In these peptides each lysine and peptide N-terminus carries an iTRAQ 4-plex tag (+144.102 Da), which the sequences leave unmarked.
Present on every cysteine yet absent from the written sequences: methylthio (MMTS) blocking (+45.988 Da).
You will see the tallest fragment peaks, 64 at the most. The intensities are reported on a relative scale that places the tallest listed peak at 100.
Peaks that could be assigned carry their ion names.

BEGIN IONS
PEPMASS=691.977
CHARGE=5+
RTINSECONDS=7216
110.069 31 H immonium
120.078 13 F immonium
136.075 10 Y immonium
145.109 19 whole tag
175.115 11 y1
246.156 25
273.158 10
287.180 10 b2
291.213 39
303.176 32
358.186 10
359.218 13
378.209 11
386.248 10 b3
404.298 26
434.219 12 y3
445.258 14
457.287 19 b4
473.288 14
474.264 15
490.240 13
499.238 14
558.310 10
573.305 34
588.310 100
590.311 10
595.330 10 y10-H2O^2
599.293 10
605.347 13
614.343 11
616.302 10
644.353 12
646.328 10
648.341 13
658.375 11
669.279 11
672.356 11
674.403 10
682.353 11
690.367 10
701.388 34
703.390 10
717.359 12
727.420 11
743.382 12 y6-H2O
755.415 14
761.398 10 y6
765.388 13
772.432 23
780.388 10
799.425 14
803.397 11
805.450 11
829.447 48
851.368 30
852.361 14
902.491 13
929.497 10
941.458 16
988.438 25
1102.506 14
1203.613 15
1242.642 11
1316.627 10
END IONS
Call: AAVAFYGGGIAPDQDSVGRKPVLHLVDQMR
P(correct): 0.60
Alternatives: none

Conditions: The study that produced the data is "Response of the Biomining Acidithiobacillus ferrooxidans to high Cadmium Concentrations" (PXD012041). Sample from Acidithiobacillus ferrooxidans ATCC 53993. Recorded for this sample: strain: ATCC 53993; material: cells; itraq mix: control (114), adapted to 100 mM CdSO4 (115), 60 min shock in 75 mM CdSO4 (116). The proteins were cleaved with trypsin. Which instrument? TripleTOF 5600.